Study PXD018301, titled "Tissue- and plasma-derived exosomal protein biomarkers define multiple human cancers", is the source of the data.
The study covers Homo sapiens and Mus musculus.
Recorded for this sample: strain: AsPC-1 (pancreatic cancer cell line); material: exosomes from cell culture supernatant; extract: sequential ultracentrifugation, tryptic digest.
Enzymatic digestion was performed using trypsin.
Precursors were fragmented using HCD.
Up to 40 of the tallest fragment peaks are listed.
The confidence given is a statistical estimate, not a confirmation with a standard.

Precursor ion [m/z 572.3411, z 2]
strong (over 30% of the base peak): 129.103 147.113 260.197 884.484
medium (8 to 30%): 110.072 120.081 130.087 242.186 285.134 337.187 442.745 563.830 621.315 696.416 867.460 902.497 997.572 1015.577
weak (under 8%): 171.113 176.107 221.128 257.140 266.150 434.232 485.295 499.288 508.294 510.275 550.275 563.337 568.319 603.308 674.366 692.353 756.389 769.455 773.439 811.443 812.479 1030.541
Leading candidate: KLERLEDLK [almost certain, 99%]
Modified residues: none
Monoisotopic mass: 1142.6659 Da
Matched intensity: 72%
Backbone bonds with an ion: 5 of 8
Residues the ladder does not order: E3-E6
Fragment matches:
- 884.484: b7
- 260.197: y2
- 129.103: y1-H2O
- 147.113: y1
- 130.087: y1-NH3
- 997.572: b8
- 442.745: b7++
- 563.830: prec-NH3++
- 1015.577: y8
- 867.460: b7-NH3
- 242.186: b2
- 902.497: y7
- 499.288: b8++
- 563.337: prec-H2O++
- 769.455: b6
- 434.232: b7-NH3++
- 508.294: y8++
Another precursor seems to contribute: HFPPAAATDTAADAHDPARPGAK, 4+, precursor 572.03. Ions: b2 285.134, b5 550.275, b6 621.315, b7 692.353, y7 696.416, y8 811.443